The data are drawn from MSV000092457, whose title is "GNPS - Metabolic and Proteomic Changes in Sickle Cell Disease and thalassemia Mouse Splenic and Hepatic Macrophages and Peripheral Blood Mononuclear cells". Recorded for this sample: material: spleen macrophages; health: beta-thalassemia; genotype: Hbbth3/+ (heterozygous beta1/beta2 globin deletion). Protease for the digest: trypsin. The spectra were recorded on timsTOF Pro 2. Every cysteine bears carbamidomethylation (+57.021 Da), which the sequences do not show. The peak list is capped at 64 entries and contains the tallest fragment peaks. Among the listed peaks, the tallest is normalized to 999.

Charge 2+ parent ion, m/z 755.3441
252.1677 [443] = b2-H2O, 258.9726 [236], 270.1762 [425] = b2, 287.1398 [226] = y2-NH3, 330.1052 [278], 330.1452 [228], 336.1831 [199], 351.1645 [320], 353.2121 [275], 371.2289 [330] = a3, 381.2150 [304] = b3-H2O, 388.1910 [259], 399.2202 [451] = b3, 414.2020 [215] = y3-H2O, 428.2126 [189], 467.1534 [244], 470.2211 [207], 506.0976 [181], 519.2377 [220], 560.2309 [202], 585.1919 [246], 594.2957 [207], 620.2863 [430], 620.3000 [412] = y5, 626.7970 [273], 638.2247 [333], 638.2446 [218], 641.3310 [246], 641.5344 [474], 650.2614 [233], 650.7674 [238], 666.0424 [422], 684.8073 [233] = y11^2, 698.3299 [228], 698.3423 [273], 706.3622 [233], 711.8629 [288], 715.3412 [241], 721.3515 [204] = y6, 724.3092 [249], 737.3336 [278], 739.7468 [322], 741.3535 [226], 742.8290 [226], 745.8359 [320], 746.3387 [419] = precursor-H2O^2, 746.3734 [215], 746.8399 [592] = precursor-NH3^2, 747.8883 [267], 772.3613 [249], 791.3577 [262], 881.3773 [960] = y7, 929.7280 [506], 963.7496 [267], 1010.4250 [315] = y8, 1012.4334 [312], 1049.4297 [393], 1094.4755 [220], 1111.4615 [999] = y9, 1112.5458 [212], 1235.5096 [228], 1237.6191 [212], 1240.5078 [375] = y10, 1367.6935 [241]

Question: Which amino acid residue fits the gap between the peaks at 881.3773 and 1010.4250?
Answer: It works out to 129.0477, which fits glutamate (E) (residue mass 129.0426).

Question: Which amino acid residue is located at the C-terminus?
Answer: R (arginine).

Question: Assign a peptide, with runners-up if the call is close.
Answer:
  (fo)-IKETECTSTQER (0.85)
  something unlisted (0.15)

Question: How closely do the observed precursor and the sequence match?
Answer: The mass error is -2.7 ppm, as the calculated m/z is 755.3461.

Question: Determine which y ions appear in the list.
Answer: y5, y6, y7, y8, y9, y10 and y11.